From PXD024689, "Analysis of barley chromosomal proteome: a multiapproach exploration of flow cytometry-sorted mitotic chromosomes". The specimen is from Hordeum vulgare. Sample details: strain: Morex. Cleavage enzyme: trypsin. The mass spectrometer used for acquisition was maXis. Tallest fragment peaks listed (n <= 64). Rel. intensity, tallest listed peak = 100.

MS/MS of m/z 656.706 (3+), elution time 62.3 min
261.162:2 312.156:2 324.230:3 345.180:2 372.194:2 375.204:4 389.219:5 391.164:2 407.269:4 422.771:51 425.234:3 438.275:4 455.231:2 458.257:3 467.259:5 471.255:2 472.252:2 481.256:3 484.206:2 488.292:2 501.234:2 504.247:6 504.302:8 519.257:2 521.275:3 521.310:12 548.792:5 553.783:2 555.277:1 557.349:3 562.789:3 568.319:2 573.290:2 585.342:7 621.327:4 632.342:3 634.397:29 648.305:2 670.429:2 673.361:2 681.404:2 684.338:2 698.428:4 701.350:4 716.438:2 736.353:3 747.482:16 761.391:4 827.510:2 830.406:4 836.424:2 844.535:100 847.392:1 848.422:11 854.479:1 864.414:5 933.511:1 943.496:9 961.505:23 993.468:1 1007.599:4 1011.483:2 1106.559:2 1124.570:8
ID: LFQDKESLYPLLNFLK (0.99)
Elemental formula: C95H146N20O25
Calculated mass: 1967.0768 Da
Intensity explained: 83%
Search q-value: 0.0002
Protein: Sucrose synthase 1 (SS1, P31922)
Residues: 165-180
Neutral mass: 1967.096 Da
Order not shown by the fragments: L1-F2, F14-K16
Annotated peaks: b2 261.162, PLL internal 324.230, KES internal 345.180, b3-NH3 372.194, LNF internal 375.204, b3 389.219, FQD internal 391.164, y3 407.269, y7²⁺ 422.771, PLLN internal 438.275, b8-H2O²⁺ 472.252, b8²⁺ 481.256, LLNF internal 488.292, QDKE internal 501.234, b4 504.247, y8²⁺ 504.302, FQDK internal 519.257, y4 521.310, b9-H2O²⁺ 553.783, b9²⁺ 562.789, PLLNF internal 585.342, b5 632.342, y5 634.397, PLLNFL internal 698.428, y6 747.482, b6 761.391, y7-NH3 827.510, b7-H2O 830.406, y7 844.535, b7 848.422, y14²⁺ 854.479, a8 933.511, b8-H2O 943.496, b8 961.505, y8 1007.599, b9-H2O 1106.559, b9 1124.570